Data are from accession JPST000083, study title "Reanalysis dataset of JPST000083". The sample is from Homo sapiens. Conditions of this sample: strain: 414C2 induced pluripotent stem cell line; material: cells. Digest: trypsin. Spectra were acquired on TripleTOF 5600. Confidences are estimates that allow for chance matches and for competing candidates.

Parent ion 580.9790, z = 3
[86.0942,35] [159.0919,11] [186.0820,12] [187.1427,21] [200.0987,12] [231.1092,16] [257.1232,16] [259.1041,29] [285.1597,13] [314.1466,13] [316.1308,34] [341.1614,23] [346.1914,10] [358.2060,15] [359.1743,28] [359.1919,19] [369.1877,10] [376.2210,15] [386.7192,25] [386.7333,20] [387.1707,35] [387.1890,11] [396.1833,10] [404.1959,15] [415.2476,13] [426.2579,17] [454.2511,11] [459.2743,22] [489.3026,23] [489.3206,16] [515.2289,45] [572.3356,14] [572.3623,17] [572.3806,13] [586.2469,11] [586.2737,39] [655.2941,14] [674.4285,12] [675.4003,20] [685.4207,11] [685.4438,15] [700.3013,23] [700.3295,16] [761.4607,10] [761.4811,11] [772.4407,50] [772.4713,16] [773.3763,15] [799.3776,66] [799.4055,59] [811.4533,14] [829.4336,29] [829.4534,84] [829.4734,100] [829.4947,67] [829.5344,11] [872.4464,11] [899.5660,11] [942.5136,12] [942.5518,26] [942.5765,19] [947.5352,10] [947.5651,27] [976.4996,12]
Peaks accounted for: 376.2210: y3 +QTK; 489.3026: y4 +I; 772.4407: y6 +PW; 386.7192: y6++; 829.4534: y7 +G; 942.5518: y8 +I; 259.1041: b2 +[Gln->pyro-Glu]-QF; 316.1308: b3 +G; 387.1707: b4 +A; 515.2289: b5 +Q; 586.2737: b6 +A; 700.3013: b7 +N; 799.3776: b8 +V; 358.2060: y3-H2O; 359.1919: y3-NH3; 811.4533: y7-H2O; 231.1092: a2; 359.1743: a4; 285.1597: ANV internal; 314.1466: QAN internal; 341.1614: GPW internal; 404.1959: FGAQ internal; 86.0942: imm. L/I; 159.0919: imm. W
Top hit: [Gln->pyro-Glu]-QFGAQANVIGPWIQTK
Assignment confidence: secure, 99%
Modifications: cyclisation to pyroglutamate on the N-terminus
Theoretical neutral mass: 1739.8995 Da
Precursor mass error: +9.0 ppm
Intensity explained: 48%
Cleavages seen: 11 of 15
Protein's organism: Homo sapiens
Measured neutral mass: 1739.915 Da